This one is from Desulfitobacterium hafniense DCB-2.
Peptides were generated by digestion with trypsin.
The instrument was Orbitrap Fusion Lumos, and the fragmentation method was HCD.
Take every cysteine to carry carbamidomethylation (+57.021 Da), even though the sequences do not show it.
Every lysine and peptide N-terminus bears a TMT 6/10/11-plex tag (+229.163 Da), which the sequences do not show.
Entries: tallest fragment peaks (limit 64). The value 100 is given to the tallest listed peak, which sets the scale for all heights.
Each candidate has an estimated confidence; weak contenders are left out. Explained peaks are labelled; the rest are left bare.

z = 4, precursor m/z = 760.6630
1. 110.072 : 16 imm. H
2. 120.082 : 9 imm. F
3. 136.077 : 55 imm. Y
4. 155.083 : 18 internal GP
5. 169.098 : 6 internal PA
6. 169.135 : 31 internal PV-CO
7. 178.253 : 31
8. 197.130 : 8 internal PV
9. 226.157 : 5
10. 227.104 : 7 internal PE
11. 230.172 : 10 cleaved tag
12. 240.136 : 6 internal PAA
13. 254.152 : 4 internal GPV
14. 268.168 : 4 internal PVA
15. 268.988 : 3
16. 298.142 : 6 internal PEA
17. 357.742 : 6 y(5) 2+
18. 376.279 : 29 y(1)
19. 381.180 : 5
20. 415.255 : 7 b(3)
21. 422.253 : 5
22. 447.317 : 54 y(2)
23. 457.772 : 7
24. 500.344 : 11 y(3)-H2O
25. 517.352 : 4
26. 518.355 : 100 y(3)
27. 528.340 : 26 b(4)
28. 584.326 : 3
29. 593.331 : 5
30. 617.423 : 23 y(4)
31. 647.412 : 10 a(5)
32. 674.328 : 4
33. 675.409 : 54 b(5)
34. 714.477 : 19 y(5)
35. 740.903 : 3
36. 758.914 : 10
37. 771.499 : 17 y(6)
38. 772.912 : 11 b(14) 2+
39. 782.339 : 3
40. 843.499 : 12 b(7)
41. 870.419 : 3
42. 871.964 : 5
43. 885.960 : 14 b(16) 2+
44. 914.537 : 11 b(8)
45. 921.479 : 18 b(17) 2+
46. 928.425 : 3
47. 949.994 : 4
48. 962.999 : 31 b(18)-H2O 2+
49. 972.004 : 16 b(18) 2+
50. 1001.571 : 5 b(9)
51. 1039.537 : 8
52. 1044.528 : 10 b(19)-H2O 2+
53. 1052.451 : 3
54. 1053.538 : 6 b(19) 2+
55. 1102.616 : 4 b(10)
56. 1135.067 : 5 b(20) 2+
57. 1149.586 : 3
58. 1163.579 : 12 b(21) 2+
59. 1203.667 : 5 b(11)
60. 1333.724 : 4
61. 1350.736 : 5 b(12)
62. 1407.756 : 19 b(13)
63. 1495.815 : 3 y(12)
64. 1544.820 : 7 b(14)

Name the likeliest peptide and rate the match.
1) AGGLFPAASTTFGHPEATYYGPVAAK: almost certain, 99%

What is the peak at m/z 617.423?
The peak at m/z 617.423 is y(4): the last 4 residues (VAAK), charge 1+.

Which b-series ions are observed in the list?
b3, b4, b5, b7, b8, b9, b10, b11, b12, b13, b14, b16, b17, b18, b19, b20 and b21.